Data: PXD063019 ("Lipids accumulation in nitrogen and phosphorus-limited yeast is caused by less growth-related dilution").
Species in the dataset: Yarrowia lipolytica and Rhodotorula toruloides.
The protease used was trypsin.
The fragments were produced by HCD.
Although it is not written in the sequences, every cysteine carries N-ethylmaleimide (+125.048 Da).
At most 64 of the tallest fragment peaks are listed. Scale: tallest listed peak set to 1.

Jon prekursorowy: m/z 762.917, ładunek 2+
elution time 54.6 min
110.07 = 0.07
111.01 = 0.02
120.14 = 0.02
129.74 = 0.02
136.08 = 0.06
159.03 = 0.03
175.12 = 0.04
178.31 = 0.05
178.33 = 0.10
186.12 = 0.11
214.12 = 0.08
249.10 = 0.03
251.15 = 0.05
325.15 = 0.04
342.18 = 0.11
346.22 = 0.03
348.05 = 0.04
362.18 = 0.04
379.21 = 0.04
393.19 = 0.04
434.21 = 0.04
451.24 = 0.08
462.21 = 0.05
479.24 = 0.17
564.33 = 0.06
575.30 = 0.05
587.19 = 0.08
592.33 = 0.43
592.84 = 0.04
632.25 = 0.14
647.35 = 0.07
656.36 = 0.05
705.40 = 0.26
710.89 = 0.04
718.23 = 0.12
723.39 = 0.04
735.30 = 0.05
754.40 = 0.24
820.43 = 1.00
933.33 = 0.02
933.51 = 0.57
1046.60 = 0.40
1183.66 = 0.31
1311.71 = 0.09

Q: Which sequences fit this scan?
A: NVQHLLPTIYNGR 99%

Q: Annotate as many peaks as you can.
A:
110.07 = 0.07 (immonium H)
111.01 = 0.02 (?)
120.14 = 0.02 (?)
129.74 = 0.02 (?)
136.08 = 0.06 (immonium Y)
159.03 = 0.03 (?)
175.12 = 0.04 (y1)
178.31 = 0.05 (?)
178.33 = 0.10 (?)
186.12 = 0.11 (a2)
214.12 = 0.08 (b2)
249.10 = 0.03 (?)
251.15 = 0.05 (internal HL)
325.15 = 0.04 (b3-17)
342.18 = 0.11 (b3)
346.22 = 0.03 (?)
348.05 = 0.04 (?)
362.18 = 0.04 (?)
379.21 = 0.04 (internal QHL)
393.19 = 0.04 (?)
434.21 = 0.04 (?)
451.24 = 0.08 (a4)
462.21 = 0.05 (b4-17)
479.24 = 0.17 (b4)
564.33 = 0.06 (a5)
575.30 = 0.05 (b5-17)
587.19 = 0.08 (?)
592.33 = 0.43 (b5)
592.84 = 0.04 (?)
632.25 = 0.14 (?)
647.35 = 0.07 (b11^2)
656.36 = 0.05 (y11^2)
705.40 = 0.26 (b6)
710.89 = 0.04 (?)
718.23 = 0.12 (?)
723.39 = 0.04 (y6)
735.30 = 0.05 (?)
754.40 = 0.24 (precursor-17^2)
820.43 = 1.00 (y7)
933.33 = 0.02 (?)
933.51 = 0.57 (y8)
1046.60 = 0.40 (y9)
1183.66 = 0.31 (y10)
1311.71 = 0.09 (y11)